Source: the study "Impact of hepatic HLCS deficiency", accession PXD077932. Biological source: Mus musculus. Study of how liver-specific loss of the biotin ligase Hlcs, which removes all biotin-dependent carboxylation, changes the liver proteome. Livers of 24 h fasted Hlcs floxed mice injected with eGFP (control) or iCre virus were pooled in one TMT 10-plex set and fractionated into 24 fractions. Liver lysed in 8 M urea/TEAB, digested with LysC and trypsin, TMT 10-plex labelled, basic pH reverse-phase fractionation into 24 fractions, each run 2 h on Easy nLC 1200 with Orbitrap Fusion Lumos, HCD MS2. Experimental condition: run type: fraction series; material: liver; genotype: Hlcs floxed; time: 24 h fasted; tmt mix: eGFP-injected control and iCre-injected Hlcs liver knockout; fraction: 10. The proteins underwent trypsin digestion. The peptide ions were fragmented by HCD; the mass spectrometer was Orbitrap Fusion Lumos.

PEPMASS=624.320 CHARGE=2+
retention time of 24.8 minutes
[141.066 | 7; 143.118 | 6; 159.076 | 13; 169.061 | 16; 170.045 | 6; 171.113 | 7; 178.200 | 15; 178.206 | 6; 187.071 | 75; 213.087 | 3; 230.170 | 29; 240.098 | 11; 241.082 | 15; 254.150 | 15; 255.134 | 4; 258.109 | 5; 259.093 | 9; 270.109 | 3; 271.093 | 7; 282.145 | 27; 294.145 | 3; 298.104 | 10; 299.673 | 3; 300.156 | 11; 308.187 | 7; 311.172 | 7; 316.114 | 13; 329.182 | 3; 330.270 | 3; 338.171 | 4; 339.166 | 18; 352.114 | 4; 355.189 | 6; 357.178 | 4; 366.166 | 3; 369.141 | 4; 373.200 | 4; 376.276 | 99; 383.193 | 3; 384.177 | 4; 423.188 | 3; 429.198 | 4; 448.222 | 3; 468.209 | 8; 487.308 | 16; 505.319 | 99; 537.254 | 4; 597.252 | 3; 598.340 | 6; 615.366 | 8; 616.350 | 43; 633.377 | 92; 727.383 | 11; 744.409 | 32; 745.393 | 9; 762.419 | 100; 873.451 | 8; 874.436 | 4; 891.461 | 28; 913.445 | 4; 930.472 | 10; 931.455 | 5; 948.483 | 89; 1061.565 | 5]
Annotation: internal GL-CO at 143.118, a2 at 159.076, b2-H2O at 169.061, internal GL at 171.113, b2 at 187.071, whole tag at 230.170, internal EQ-H2O at 240.098, internal EE-H2O at 241.082, internal EQ at 258.109, internal EE at 259.093, b3-H2O at 282.145, internal GEE-H2O at 298.104, b3 at 300.156, internal GEE at 316.114, a4 at 329.182, b4-H2O at 339.166, b4 at 357.178, y4-NH3++ at 373.200, y1 at 376.276, internal LGEE at 429.198, b5-H2O at 468.209, y2-H2O at 487.308, y2 at 505.319, b6-H2O at 597.252, y3-H2O at 615.366, y3-NH3 at 616.350, y3 at 633.377, y4-H2O at 744.409, y4-NH3 at 745.393, y4 at 762.419, y5-H2O at 873.451, y5-NH3 at 874.436, y5 at 891.461, y6-H2O at 930.472, y6-NH3 at 931.455, y6 at 948.483, y7 at 1061.565
Top hit: EGLGEEQEK[+229.1629] (prob. 99%)
Mods: a TMT 6/10/11-plex tag on K9; Calculated mass: 1246.6244 Da; Intensity explained: 86%; Bond coverage: 7 of 8; Species: Mus musculus; Neutral mass: 1246.625 Da; Stretches of unproven order: E1-G2